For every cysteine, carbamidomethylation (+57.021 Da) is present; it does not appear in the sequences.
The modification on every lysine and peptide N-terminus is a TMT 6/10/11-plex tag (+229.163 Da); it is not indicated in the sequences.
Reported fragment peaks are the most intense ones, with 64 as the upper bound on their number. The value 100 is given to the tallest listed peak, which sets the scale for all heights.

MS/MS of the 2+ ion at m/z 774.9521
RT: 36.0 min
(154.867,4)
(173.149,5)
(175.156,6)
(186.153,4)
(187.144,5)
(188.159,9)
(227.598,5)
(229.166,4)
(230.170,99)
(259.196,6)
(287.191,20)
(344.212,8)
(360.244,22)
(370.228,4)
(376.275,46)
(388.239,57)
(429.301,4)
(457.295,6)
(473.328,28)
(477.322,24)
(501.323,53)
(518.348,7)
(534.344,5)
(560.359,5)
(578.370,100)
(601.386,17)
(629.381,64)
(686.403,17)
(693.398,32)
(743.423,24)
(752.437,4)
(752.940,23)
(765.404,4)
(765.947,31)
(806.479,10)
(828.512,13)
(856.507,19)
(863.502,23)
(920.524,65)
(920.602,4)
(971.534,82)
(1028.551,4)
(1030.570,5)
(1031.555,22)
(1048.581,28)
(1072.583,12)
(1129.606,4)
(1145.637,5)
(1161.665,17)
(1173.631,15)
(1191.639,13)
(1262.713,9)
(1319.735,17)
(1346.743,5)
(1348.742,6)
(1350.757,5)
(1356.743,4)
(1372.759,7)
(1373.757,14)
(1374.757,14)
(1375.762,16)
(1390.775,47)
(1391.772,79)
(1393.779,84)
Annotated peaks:
578.370  y3
230.170  intact tag
971.534  b8
920.524  y7
629.381  b4
388.239  b2
501.323  b3
376.275  y1
693.398  y4
765.947  p-H2O++
473.328  a3
1048.581  y8
743.423  b6
477.322  y2
863.502  y6
1031.555  y8-NH3
360.244  a2
287.191  b1
856.507  b7
686.403  b5
1161.665  y9
601.386  a4
1173.631  b10
828.512  a7
1072.583  b9
806.479  y5
1262.713  y10
259.196  a1
1030.570  y8-H2O
1145.637  a10
560.359  y3-H2O
370.228  b2-H2O
Likeliest peptide: GTIQGGLDTTK
Probability: 0.99
PTMs: only the fixed ones; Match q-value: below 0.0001; From protein: Perilipin-4 (Plin4, O88492); Protein's organism: Mus musculus; Measured neutral mass: 1547.890 Da; Order taken from the database: none

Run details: Sample species: Mus musculus. The sample: strain: C57BL/6N; sex: male and female mixed in TMT set. The proteins had been digested by trypsin. Fragment spectra were generated by HCD and measured on Orbitrap Exploris 240.